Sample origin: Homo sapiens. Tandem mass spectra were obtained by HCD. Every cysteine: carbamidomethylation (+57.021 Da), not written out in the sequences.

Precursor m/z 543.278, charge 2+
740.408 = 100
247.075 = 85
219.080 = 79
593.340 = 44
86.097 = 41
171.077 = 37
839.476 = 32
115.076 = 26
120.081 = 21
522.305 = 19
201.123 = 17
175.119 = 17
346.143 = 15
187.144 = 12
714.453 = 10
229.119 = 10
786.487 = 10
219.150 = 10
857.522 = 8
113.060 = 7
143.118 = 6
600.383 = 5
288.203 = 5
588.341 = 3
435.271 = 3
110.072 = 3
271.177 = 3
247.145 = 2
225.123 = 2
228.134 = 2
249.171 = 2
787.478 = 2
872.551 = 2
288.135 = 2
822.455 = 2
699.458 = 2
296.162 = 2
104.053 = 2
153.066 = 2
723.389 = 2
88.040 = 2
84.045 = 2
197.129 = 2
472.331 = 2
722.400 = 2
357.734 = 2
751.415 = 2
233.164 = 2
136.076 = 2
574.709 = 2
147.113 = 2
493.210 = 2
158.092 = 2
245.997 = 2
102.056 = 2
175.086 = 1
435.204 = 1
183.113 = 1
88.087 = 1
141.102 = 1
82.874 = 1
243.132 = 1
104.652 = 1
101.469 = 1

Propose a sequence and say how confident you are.
- DMVFASFIR (99%)

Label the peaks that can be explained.
86.097	immonium L/I
88.040	a(1)
104.053	immonium M
120.081	immonium F
158.092	y(1)-NH3
175.119	y(1)
219.080	a(2)
219.150	internal VF-CO
247.075	b(2)
247.145	internal VF
271.177	y(2)-NH3
288.203	y(2)
346.143	b(3)
435.271	y(3)
493.210	b(4)
522.305	y(4)
593.340	y(5)
722.400	y(6)-H2O
723.389	y(6)-NH3
740.408	y(6)
822.455	y(7)-NH3
839.476	y(7)

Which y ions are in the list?
y1, y2, y3, y4, y5, y6 and y7.

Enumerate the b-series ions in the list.
b2, b3 and b4.

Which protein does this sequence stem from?
Pyruvate kinase PKM (PKM, P14618), residues 238 to 246.